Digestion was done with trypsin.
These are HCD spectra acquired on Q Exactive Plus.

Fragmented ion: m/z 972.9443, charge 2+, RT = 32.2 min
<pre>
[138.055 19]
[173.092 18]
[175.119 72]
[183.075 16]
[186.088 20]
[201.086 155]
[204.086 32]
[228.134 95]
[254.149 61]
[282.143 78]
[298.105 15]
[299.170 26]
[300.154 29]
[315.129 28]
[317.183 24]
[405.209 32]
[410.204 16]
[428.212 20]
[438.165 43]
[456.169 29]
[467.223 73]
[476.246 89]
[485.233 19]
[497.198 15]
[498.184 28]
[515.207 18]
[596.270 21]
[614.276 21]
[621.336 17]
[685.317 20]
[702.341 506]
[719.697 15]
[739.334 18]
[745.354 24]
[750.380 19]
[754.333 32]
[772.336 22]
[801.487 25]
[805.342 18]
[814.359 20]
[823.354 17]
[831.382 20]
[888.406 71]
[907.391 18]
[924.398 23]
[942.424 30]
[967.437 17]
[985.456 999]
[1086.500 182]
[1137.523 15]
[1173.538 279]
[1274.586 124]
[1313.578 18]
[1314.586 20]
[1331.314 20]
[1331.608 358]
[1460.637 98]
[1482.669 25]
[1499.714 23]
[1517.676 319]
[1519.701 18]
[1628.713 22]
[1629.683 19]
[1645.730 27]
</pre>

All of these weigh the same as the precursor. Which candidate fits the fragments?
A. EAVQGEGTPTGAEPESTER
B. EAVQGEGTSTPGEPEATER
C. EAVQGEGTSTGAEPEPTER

Final answer: B, EAVQGEGTSTPGEPEATER.

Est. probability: 99%
Peaks accounted for: 175.119 is y1 | 405.209 is y3 | 476.246 is y4 | 702.341 is y6 | 831.382 is y7 | 888.406 is y8 | 985.456 is y9 | 1086.500 is y10 | 1173.538 is y11 | 1274.586 is y12 | 1331.608 is y13 | 1460.637 is y14 | 1517.676 is y15 | 1645.730 is y16 | 823.354 is y16 2+ | 201.086 is b2 | 300.154 is b3 | 428.212 is b4 | 485.233 is b5 | 614.276 is b6 | 772.336 is b8 | 685.317 is y6-NH3 | 814.359 is y7-NH3 | 967.437 is y9-H2O | 1313.578 is y13-H2O | 1314.586 is y13-NH3 | 1628.713 is y16-NH3 | 183.075 is b2-H2O | 282.143 is b3-H2O | 410.204 is b4-H2O | 467.223 is b5-H2O | 596.270 is b6-H2O | 754.333 is b8-H2O | 942.424 is b10-H2O | 173.092 is a2 | 186.088 is internal QG | 228.134 is internal VQ | 299.170 is internal AVQ | 315.129 is internal QGE